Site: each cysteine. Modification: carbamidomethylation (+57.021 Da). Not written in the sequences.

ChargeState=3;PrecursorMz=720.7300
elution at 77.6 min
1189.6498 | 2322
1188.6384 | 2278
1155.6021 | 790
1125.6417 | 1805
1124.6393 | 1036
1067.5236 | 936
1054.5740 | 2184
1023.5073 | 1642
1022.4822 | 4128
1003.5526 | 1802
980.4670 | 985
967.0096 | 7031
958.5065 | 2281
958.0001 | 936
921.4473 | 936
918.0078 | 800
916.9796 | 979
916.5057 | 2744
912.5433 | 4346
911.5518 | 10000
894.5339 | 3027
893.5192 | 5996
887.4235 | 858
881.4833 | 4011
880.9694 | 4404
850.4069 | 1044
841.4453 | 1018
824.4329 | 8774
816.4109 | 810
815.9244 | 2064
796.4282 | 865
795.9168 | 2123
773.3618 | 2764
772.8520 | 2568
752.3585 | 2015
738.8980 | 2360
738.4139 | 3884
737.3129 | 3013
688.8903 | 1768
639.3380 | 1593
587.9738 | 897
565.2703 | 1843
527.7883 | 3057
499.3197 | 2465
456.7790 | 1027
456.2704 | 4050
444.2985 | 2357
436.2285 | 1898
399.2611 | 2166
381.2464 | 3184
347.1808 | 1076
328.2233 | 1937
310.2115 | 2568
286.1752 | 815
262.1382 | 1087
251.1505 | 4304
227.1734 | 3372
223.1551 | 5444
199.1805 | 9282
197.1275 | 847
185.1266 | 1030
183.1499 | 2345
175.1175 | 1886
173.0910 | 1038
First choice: LITAIGDVVNHDPVVGDRLR with an M+1 precursor
Posterior probability: 0.85
Mods: none; Calculated monoisotopic mass: 2158.1859 Da; Explained intensity: 52%; Protein match: Glycogen phosphorylase, muscle form (PYGM, P00489); Taxon: Oryctolagus cuniculus; Precursor neutral mass: 2159.168 Da (M+1 peak)
Peaks accounted for: 175.12: y1; 444.30: y3; 911.55: y8; 456.27: y8^2; 639.34: y11^2; 738.41: y13^2; 795.92: y14^2; 824.43: y15^2; 880.97: y16^2; 916.51: y17^2; 967.01: y18^2; 227.17: b2; 328.22: b3; 399.26: b4; 893.52: y8-H2O; 815.92: y15-NH3^2; 958.00: y18-H2O^2; 958.51: y18-NH3^2; 310.21: b3-H2O; 381.25: b4-H2O; 199.18: a2; 173.09: internal TA; 185.13: internal AI; 197.13: internal PV; 286.18: internal ITA

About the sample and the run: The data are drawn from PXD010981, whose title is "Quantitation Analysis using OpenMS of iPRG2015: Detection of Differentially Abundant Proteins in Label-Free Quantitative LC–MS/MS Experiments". Taxon: Saccharomyces cerevisiae. Sample details: strain: S288c (ATCC 204508); material: tryptic digest of whole cells with spiked-in protein digests; spike-in mixture: sample 1. The protease used was trypsin. Acquisition: HCD on Q Exactive.